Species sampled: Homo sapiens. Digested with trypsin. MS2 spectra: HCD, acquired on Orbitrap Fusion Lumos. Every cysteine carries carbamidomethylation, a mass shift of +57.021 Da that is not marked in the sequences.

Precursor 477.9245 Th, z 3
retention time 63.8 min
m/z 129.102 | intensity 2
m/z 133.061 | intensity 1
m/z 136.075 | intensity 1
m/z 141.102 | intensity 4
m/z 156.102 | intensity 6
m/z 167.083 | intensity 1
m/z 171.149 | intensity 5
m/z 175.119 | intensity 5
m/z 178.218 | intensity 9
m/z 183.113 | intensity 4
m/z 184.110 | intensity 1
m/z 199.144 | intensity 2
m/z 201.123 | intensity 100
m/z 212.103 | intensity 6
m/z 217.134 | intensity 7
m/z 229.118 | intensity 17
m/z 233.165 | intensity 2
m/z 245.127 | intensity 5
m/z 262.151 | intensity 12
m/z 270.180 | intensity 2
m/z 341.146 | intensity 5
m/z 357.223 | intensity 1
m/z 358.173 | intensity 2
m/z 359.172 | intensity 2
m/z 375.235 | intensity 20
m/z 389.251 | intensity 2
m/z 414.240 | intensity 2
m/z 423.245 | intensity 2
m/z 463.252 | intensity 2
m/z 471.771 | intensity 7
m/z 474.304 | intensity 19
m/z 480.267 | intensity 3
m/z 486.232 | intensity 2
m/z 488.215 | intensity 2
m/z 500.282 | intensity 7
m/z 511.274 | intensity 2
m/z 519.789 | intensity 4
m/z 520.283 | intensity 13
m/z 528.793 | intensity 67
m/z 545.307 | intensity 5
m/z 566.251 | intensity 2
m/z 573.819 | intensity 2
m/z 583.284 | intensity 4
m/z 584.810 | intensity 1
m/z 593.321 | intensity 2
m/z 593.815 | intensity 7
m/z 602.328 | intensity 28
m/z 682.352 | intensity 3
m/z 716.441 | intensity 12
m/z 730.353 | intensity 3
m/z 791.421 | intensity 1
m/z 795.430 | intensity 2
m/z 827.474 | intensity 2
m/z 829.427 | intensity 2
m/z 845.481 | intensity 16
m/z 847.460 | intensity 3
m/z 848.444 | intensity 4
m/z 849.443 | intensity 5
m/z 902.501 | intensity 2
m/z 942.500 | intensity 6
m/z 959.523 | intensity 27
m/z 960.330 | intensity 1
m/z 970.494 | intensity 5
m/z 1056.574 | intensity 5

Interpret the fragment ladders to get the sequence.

The 3+ precursor at m/z 477.9245 corresponds to a neutral mass of 1430.752 Da.

Reading from the C-terminal end, the y series starts at water plus a proton (19.018):
y1 175.119: +156.101 = R
y2 262.151: +87.032 = S
y3 375.235: +113.084 = L/I
y4 474.304: +99.069 = V
y ion 716.441: +242.137 = perhaps E + L/I, or K + N (order unknown)
y ion 845.481: +129.040 = E
y ion 959.523: +114.042 = N
y ion 1056.574: +97.051 = P
MH+ - last y ion: 375.18 = an unresolved gap

Partial sequence: <375.18>PNE<242.137>VLSR. Any L could be I.

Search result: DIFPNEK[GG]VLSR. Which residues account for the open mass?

- DIF: calculated 375.179, observed 375.18
- K[GG]: calculated 242.138, observed 242.137
Whole peptide: calculated 1430.752 Da, measured 1430.752.

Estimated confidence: very high, 99%
Annotation: 201.123 is a(2) | 528.793 is y(8)^2 | 602.328 is y(9)^2 | 959.523 is y(7) | 375.235 is y(3) | 474.304 is y(4) | 229.118 is b(2) | 845.481 is y(6) | 520.283 is y(8)-NH3^2 | 716.441 is y(5) | 262.151 is y(2) | 593.815 is y(9)-NH3^2 | 212.103 is int. PN | 942.500 is y(7)-NH3 | 341.146 is int. PNE | 245.127 is y(2)-NH3 | 175.119 is y(1) | 1056.574 is y(8) | 519.789 is y(8)-H2O^2 | 583.284 is int. PNEK[GG] | 480.267 is y(7)^2 | 682.352 is int. PNEK[GG]V | 795.430 is int. PNEK[GG]VL | 488.215 is int. FPNE | 593.321 is y(9)-H2O^2 | 423.245 is y(6)^2 | 827.474 is y(6)-H2O | 359.172 is int. FPN | 414.240 is y(6)-H2O^2 | 358.173 is b(3)-H2O | 486.232 is int. NEK[GG] | 357.223 is y(3)-H2O